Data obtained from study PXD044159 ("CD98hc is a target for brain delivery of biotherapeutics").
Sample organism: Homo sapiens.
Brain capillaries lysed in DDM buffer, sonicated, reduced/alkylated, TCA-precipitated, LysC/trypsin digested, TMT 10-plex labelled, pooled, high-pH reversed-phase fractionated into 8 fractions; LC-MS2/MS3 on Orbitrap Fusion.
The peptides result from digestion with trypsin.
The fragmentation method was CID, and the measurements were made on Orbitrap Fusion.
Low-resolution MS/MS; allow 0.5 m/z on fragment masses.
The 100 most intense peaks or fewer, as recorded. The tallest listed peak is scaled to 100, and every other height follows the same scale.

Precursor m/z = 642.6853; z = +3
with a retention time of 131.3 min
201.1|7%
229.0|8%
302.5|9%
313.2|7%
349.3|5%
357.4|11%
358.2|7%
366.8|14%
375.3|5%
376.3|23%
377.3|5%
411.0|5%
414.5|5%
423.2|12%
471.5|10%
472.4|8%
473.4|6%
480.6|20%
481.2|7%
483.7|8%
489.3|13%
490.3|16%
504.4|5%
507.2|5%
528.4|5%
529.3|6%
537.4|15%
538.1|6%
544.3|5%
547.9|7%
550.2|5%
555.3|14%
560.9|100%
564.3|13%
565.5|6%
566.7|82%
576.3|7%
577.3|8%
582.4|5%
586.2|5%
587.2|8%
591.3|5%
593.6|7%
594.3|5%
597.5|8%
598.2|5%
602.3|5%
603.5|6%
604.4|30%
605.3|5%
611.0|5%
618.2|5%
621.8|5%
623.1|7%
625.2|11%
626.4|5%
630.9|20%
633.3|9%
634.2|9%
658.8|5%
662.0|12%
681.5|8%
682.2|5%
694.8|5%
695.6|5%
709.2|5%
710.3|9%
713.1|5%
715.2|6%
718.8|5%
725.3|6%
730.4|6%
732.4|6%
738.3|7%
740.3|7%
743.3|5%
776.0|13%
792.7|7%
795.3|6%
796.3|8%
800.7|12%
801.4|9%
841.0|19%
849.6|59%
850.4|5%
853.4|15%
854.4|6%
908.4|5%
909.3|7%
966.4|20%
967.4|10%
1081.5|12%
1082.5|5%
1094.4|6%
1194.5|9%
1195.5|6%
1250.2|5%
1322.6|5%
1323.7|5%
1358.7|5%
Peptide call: DLPPDTTLLDLQNNK[+229.1629]
ID confidence: 0.99
Other contenders: n/a
Modified residues: a TMT 6/10/11-plex tag on K15; Calculated mass: 1925.0309 Da; Precursor mass error: +1.7 ppm; Matched intensity: 33%; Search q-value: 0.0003; Protein match: Decorin (DCN, P07585); Protein positions: 78-92; Order not shown by the fragments: D1-L2, D5-T7
Annotated peaks:
* 849.6 = y13(2+)
* 604.4 = y3
* 376.3 = y1
* 966.4 = b9
* 490.3 = y2
* 537.4 = y7(2+)
* 853.4 = b8
* 366.8 = y4(2+)
* 776.0 = b14(2+)
* 662.0 = b12(2+)
* 1081.5 = b10
* 423.2 = b4
* 967.4 = b9 iso1
* 801.4 = y12(2+)
* 1194.5 = b11
* 483.7 = b9(2+)
* 740.3 = b7
* 201.1 = a2
* 1195.5 = b11 iso1
* 854.4 = b8 iso1
* 732.4 = y4
* 377.3 = y1 iso1
* 1322.6 = b12
* 718.8 = b13(2+)
* 1082.5 = b10 iso1
* 1323.7 = b12 iso1
* 605.3 = y3 iso1